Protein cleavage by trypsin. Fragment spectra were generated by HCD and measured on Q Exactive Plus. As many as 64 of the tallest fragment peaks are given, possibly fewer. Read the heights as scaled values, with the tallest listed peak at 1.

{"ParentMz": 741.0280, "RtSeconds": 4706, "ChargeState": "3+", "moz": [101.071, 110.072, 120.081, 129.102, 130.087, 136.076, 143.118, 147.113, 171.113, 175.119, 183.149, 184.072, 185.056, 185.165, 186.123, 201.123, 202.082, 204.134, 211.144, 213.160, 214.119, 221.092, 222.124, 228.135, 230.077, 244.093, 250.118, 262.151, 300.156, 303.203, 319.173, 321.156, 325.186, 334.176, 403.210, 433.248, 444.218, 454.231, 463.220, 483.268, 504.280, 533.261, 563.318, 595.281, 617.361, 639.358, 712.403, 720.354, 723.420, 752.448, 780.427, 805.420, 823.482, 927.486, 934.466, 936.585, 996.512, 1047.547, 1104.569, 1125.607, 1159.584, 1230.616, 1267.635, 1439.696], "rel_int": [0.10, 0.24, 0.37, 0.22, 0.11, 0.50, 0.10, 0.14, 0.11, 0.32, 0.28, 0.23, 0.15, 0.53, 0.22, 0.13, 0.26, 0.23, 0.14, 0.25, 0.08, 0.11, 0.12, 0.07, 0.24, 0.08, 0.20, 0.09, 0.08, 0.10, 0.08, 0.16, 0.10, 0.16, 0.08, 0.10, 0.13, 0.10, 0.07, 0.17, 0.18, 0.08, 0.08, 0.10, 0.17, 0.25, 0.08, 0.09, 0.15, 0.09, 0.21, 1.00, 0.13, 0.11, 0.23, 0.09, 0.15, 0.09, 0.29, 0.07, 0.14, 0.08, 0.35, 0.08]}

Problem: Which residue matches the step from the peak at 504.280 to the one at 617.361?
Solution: Gap 113.081: leucine or isoleucine (L/I), residue mass 113.084.

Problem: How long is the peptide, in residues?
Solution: The peptide has 19 residues.

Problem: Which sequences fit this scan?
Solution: NDPLNEVHNFNFYLSNVGK 99%

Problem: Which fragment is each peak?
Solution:
m/z 110.072: imm(H)
m/z 120.081: imm(F)
m/z 129.102: y1-H2O
m/z 130.087: y1-NH3
m/z 136.076: imm(Y)
m/z 147.113: y1
m/z 186.123: y2-H2O
m/z 202.082: a2
m/z 204.134: y2
m/z 230.077: b2
m/z 303.203: y3
m/z 325.186: internal-PLN
m/z 454.231: internal-PLNE
m/z 504.280: y5
m/z 617.361: y6
m/z 720.354: y12^2+
m/z 780.427: y7
m/z 927.486: y8
m/z 996.512: y17^2+
m/z 1439.696: y12